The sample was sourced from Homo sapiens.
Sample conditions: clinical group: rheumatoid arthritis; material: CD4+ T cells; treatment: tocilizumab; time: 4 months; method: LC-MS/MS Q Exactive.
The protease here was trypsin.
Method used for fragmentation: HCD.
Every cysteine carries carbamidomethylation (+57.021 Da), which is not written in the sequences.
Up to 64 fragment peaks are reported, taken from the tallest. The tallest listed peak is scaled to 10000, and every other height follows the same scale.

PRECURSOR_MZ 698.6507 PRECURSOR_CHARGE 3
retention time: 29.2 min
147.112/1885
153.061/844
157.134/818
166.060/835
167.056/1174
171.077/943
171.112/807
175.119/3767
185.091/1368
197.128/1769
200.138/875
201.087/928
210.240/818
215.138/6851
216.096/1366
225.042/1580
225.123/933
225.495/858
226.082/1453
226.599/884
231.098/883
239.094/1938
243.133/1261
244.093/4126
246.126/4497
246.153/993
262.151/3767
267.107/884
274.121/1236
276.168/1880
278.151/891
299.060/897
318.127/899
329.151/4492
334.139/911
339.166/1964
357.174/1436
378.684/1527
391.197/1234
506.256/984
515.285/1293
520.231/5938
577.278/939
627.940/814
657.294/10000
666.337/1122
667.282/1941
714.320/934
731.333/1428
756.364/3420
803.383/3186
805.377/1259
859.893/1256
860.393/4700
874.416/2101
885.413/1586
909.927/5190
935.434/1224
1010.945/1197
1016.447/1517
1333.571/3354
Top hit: ELNEFKSTEMEVHEESR
Probability: 0.99
PTMs: none
Formula: C87H136N24O34S
Intensity explained: 60%
Source protein: Phosphatase and actin regulator 2 (PHACTR2, O75167)
Location: 610-626
Observed mass: 2092.930 Da
Residues the ladder does not order: E1-L2, E4-F5, S7-E9
Annotation:
657.294 y5
215.138 a2
520.231 y4
860.393 y14-H2O(2+)
329.151 y5(2+)
244.093 internal NE
175.119 y1
262.151 y2
756.364 y6
1333.571 y11
339.166 b3-H2O
667.282 y11(2+)
276.168 internal FK
885.413 y7
378.684 y6(2+)
1016.447 y8
226.082 internal NE-H2O
357.174 b3
731.333 y12(2+)
216.096 internal NE-CO
243.133 b2
391.197 y3
225.123 b2-H2O
318.127 internal STE
267.107 internal HE
231.098 internal TE